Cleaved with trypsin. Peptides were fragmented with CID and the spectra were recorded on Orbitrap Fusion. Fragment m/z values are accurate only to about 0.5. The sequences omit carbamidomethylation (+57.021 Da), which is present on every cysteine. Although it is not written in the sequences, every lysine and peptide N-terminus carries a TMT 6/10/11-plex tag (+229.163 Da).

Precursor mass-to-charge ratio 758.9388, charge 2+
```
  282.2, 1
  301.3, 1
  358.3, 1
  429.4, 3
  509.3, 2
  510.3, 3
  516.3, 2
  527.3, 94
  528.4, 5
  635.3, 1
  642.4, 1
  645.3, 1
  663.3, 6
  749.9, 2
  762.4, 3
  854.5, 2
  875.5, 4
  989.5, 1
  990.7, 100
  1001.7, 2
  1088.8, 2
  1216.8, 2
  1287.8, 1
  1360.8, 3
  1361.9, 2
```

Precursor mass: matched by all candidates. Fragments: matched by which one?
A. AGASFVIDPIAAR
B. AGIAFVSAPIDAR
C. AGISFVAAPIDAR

(A)

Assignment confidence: 0.99
Peak labels:
527.3 → y5
1088.8 → y10
1216.8 → y12
301.3 → b1
358.3 → b2
429.4 → b3
516.3 → b4
663.3 → b5
762.4 → b6
875.5 → b7
990.7 → b8
509.3 → y5-H2O
510.3 → y5-NH3
749.9 → precursor-H2O(2+)
528.4 → y5 isotope